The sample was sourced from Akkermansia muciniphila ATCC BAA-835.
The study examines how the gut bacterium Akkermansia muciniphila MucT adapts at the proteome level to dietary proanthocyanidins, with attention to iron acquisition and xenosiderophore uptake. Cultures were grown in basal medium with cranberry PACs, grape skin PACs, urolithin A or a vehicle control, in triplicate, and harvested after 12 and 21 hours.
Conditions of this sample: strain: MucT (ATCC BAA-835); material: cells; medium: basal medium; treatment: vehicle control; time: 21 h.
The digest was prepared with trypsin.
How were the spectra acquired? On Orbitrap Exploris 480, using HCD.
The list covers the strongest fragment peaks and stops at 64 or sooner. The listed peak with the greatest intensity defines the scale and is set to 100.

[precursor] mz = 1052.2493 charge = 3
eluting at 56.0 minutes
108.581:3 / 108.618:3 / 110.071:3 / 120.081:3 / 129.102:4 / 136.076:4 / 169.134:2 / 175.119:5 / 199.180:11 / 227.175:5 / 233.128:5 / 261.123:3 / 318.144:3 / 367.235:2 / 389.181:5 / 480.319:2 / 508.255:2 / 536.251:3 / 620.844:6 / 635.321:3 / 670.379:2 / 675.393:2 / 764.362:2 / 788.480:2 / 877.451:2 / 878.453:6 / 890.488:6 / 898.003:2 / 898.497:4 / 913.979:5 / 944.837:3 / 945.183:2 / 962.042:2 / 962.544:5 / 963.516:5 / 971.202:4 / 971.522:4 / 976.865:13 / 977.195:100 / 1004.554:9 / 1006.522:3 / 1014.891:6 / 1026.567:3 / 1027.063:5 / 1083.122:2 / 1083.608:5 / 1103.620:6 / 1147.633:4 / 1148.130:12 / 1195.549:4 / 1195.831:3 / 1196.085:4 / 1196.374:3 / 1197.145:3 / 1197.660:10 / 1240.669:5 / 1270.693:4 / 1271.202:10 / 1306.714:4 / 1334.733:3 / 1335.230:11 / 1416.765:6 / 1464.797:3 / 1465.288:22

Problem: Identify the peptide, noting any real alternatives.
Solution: LLPYGAFVELEKGVEGLVHVSELSWVKR
Match confidence: 99%

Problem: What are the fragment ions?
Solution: 175.119 -> y1; 675.393 -> y5; 788.480 -> y6; 1004.554 -> y8; 1240.669 -> y10; 620.844 -> y10(2+); 670.379 -> y11(2+); 898.003 -> y16(2+); 962.042 -> y17(2+); 1083.122 -> y19(2+); 1147.633 -> y20(2+); 1197.145 -> y21(2+); 1270.693 -> y22(2+); 1334.733 -> y24(2+); 1464.797 -> y26(2+); 976.865 -> y26(3+); 227.175 -> b2; 1103.620 -> b10; 1026.567 -> b19(2+); 199.180 -> a2; 318.144 -> int(PYG); 389.181 -> int(PYGA); 536.251 -> int(PYGAF); 635.321 -> int(PYGAFV); 110.071 -> immonium H; 120.081 -> immonium F; 136.076 -> immonium Y; 898.497 -> y16(2+) isotope; 962.544 -> y17(2+) isotope; 1027.063 -> b19(2+) isotope; 1271.202 -> y22(2+) isotope